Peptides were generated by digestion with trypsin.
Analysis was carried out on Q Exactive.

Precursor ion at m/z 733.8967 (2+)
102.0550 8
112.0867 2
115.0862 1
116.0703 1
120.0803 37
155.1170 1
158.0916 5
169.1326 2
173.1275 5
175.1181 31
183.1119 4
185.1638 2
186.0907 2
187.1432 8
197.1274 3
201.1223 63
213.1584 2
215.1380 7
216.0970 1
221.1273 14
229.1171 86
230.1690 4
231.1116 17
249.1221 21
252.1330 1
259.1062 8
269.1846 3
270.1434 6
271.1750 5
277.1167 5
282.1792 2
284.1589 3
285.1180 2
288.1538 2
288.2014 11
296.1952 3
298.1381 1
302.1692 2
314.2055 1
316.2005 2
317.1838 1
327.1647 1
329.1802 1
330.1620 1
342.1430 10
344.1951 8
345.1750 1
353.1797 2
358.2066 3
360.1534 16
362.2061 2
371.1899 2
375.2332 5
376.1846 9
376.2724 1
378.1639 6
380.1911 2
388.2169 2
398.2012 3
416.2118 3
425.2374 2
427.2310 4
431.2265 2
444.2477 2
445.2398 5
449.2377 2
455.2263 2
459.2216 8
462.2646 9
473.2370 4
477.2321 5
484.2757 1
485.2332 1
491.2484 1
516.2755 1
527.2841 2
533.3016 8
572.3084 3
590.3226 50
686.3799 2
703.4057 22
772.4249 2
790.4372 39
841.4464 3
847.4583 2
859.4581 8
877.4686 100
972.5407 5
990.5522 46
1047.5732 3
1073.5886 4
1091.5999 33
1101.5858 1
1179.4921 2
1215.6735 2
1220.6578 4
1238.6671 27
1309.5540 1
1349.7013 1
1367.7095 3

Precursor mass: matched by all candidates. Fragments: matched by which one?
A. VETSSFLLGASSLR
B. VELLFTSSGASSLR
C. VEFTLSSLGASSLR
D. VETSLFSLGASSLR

Select C (VEFTLSSLGASSLR).

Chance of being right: 0.99
Ions assigned:
m/z 102.0550: E immonium
m/z 112.0867: R-NH3 immonium
m/z 120.0803: F immonium
m/z 158.0916: y1-NH3
m/z 175.1181: y1
m/z 187.1432: int(TL-CO)
m/z 197.1274: int(TL-H2O)
m/z 201.1223: a2
m/z 215.1380: int(TL)
m/z 216.0970: int(GAS)
m/z 221.1273: int(FT-CO)
m/z 229.1171: b2
m/z 231.1116: int(FT-H2O)
m/z 249.1221: int(FT)
m/z 259.1062: int(EF-H2O)
m/z 270.1434: int(LSS-H2O)
m/z 271.1750: y2-NH3
m/z 277.1167: int(EF)
m/z 284.1589: int(TLS-H2O)
m/z 288.1538: int(LSS)
m/z 288.2014: y2
m/z 302.1692: int(TLS)
m/z 329.1802: int(SLGA)
m/z 344.1951: int(FTL-H2O)
m/z 345.1750: int(SSLG)
m/z 358.2066: y3-NH3
m/z 360.1534: int(EFT-H2O)
m/z 362.2061: int(FTL)
m/z 375.2332: y3
m/z 376.1846: b3
m/z 378.1639: int(EFT)
m/z 445.2398: y4-NH3
m/z 449.2377: a4
m/z 459.2216: b4-H2O
m/z 462.2646: y4
m/z 477.2321: b4
m/z 491.2484: int(EFTL)
m/z 516.2755: y5-NH3
m/z 533.3016: y5
m/z 572.3084: b5-H2O
m/z 686.3799: y7-NH3
m/z 703.4057: y7
m/z 772.4249: y8-H2O
m/z 790.4372: y8
m/z 859.4581: b8-H2O
m/z 877.4686: b8
m/z 972.5407: y10-H2O
m/z 990.5522: y10
m/z 1073.5886: y11-H2O
m/z 1091.5999: y11
m/z 1220.6578: y12-H2O
m/z 1238.6671: y12
m/z 1349.7013: y13-H2O
m/z 1367.7095: y13